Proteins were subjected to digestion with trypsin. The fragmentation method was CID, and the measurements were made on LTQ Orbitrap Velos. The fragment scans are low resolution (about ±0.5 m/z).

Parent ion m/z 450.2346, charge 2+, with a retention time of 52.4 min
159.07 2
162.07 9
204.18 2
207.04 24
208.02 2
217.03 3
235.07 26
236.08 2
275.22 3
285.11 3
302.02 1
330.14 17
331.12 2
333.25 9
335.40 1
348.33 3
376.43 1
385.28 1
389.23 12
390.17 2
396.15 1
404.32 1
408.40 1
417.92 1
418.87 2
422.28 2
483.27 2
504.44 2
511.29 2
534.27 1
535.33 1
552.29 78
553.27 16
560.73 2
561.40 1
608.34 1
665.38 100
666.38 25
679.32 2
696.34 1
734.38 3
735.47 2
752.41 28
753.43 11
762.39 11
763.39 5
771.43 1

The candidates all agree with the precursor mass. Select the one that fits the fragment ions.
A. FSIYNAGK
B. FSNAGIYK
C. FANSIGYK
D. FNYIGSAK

Selected: A, FSIYNAGK. Matched b and y ions per candidate: 12 for A, 6 for B, 4 for C and 3 for D.

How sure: 99%
Peak identities:
| m/z | ion |
|---|---|
| 204.18 | y2 |
| 275.22 | y3 |
| 389.23 | y4 |
| 552.29 | y5 |
| 665.38 | y6 |
| 333.25 | y6^2 |
| 752.41 | y7 |
| 235.07 | b2 |
| 348.33 | b3 |
| 734.38 | y7-H2O |
| 217.03 | b2-H2O |
| 330.14 | b3-H2O |
| 207.04 | a2 |
| 483.27 | a4 |
| 390.17 | y4 iso1 |
| 553.27 | y5 iso1 |
| 666.38 | y6 iso1 |
| 735.47 | y7-H2O iso1 |